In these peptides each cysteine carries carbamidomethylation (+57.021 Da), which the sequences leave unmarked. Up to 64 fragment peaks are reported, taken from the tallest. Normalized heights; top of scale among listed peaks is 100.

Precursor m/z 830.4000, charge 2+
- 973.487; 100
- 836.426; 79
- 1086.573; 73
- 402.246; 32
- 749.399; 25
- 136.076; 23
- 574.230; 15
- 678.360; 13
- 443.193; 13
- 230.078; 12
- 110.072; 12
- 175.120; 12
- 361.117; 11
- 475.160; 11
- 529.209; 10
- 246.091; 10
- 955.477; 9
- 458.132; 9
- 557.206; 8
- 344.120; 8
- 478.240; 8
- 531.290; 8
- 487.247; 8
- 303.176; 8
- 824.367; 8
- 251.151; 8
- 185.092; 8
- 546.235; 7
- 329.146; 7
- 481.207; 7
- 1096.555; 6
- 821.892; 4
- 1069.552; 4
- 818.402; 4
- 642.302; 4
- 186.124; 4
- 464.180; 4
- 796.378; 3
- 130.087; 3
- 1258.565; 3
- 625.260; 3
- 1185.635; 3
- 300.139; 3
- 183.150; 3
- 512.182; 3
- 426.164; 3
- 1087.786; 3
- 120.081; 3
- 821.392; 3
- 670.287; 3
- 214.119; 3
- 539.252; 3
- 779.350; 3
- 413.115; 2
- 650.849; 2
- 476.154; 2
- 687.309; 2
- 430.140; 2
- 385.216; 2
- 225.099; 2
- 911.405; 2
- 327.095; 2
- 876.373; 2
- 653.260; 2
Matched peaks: 175.120 (y1 +R); 303.176 (y3 +GA); 402.246 (y4 +V); 531.290 (y5 +E); 678.360 (y6 +F); 749.399 (y7 +A); 836.426 (y8 +S); 973.487 (y9 +H); 487.247 (y9++); 1086.573 (y10 +L); 1185.635 (y11 +V); 246.091 (b2 +MN); 361.117 (b3 +D); 475.160 (b4 +N); 574.230 (b5 +V); 687.309 (b6 +L); 824.367 (b7 +H); 911.405 (b8 +S); 1258.565 (b11 +AFE); 385.216 (y4-NH3); 955.477 (y9-H2O); 478.240 (y9-H2O++); 1069.552 (y10-NH3); 458.132 (b4-NH3); 557.206 (b5-NH3); 670.287 (b6-NH3); 546.235 (a5); 796.378 (a7); 821.392 (prec-H2O++); 821.892 (prec-NH3++); 186.124 (NV-CO internal); 214.119 (NV internal); 225.099 (HS internal); 230.078 (ND internal); 251.151 (LH internal); 329.146 (DNV internal); 344.120 (NDN internal); 110.072 (imm H); 120.081 (imm F)
Best match: MNDNVLHSAFEVGAR (secure, 99%)
Modified residues: none; Calculated monoisotopic mass: 1658.7835 Da; Bonds covered: 12 of 14; Protein: GDP-L-fucose synthase (GFUS, Q13630); Location: 93-107; Organism: Homo sapiens

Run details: Organism of origin: Homo sapiens. Fragmentation technique: HCD.